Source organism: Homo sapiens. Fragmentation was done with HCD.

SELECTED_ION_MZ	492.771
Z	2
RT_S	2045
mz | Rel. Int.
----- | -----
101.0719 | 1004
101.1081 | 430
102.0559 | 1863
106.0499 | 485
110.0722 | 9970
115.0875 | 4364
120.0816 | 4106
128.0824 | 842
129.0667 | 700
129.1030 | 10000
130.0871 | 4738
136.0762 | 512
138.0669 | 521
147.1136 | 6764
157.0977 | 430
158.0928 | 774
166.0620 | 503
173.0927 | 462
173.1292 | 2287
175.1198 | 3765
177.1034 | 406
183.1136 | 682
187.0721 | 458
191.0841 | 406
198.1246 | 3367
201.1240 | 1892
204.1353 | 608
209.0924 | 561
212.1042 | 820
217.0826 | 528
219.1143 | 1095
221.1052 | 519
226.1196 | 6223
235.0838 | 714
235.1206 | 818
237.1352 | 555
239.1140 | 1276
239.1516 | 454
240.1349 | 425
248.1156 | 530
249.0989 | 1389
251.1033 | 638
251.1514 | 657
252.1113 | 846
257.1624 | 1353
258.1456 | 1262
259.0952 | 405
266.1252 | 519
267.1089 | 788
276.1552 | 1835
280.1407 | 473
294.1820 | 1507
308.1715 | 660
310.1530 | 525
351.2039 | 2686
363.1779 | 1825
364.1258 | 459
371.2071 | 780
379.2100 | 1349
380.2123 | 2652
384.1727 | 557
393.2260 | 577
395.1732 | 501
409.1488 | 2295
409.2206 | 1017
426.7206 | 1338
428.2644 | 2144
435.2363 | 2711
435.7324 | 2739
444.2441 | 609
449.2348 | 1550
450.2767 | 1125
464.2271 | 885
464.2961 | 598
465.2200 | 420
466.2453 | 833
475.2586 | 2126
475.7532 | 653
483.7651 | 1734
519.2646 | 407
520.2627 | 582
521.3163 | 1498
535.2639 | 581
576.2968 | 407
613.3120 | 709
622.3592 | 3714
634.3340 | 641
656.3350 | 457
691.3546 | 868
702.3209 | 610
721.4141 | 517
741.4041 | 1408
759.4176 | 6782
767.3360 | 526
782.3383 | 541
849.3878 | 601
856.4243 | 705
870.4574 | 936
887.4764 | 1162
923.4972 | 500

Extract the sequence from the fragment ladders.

The uncharged mass of the precursor at m/z 492.771 (2+) is 983.527 Da.

y series, C-terminal end first, starting from the mass of water plus a proton (19.018):
y1 147.1136: +128.0958 = K
y2 294.1820: +147.0684 = F
y3 351.2039: +57.0219 = G
y4 450.2767: +99.0728 = V
y6 622.3592: +172.0825 = a gap, perhaps A + T
y7 759.4176: +137.0584 = H
y8 887.4764: +128.0588 = Q
Taking the last y ion from MH+ leaves 97.06 = P

b series | from N-terminus | start H+ (1.007):
b2 226.1196: +225.1123 = a gap, perhaps P + Q
b3 363.1779: +137.0583 = H
b4 464.2271: +101.0492 = T
b5 535.2639: +71.0368 = A
b6 634.3340: +99.0701 = V
b7 691.3546: +57.0206 = G
From: last b ion; to: whole peptide (MH+ - H2O); difference: 275.17 = a gap, perhaps F + K

Spectrum assigned to PQHTAVGFK (calc. 983.519 Da).

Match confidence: very strong
Peaks accounted for:
101.07 imm. Q
101.11 imm. K
110.07 imm. H
120.08 imm. F
129.10 y1-H2O
130.09 y1-NH3
147.11 y1
157.10 VG internal
173.09 TA internal
198.12 a2
209.09 b2-NH3
221.11 HT-H2O internal
226.12 b2
239.11 HT internal
266.13 QH internal
294.18 y2
310.15 HTA internal
351.20 y3
363.18 b3
371.21 y7-H2O^2
380.21 y7^2
409.22 HTAV internal
435.24 y8-H2O^2
435.73 y8-NH3^2
444.24 y8^2
450.28 y4
464.23 b4
483.77 precursor-H2O^2
535.26 b5
622.36 y6
634.33 b6
691.35 b7
741.40 y7-H2O
759.42 y7
870.46 y8-NH3
887.48 y8